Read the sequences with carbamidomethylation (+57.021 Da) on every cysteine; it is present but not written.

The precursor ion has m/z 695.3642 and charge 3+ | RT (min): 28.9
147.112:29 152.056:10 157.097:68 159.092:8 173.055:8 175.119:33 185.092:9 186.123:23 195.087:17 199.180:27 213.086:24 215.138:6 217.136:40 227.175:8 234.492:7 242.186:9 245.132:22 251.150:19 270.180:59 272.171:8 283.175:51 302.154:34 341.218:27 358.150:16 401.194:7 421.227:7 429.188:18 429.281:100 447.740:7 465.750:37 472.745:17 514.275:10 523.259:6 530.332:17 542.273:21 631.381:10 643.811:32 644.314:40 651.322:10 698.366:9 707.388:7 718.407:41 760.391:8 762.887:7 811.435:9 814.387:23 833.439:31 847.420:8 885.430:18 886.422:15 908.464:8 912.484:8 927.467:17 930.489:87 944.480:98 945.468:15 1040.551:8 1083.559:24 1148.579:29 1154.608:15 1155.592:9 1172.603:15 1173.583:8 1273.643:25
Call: (carb)-LIAYGHLTGNAPDSTTPGKK
Match probability: 99%
Elemental formula: C91H146N26O30
Error: +0.5 ppm
Bonds covered: 14 of 19
Taxon: Homo sapiens
Order not shown by the fragments: Y4-H6, G9-N10, P17-K19
Annotation:
  147.112 y1
  157.097 b1
  185.092 internal-PD-CO
  186.123 internal-GK
  195.087 internal-GH
  213.086 internal-PD
  215.138 internal-LT
  242.186 a2
  251.150 internal-HL
  270.180 b2
  283.175 internal-PGK
  341.218 b3
  358.150 internal-YGH
  429.188 internal-AYGH
  429.281 y4
  447.740 b8-H2O^2
  465.750 y9^2
  530.332 y5
  542.273 b10^2
  631.381 y6
  698.366 b6
  718.407 y7
  811.435 b7
  833.439 y8
  912.484 b8
  930.489 y9
  1083.559 b10
  1154.608 b11
  1172.603 y12
  1273.643 y13

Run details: Taxon: Homo sapiens. Recorded for this sample: material: lung tissue; clinical group: lung squamous cell carcinoma tumor; method: label-free LC-MS/MS, Q Exactive, basic reversed-phase fractionation; fraction: bRPLC fraction 04. Digested with trypsin. How were the ions fragmented? By HCD.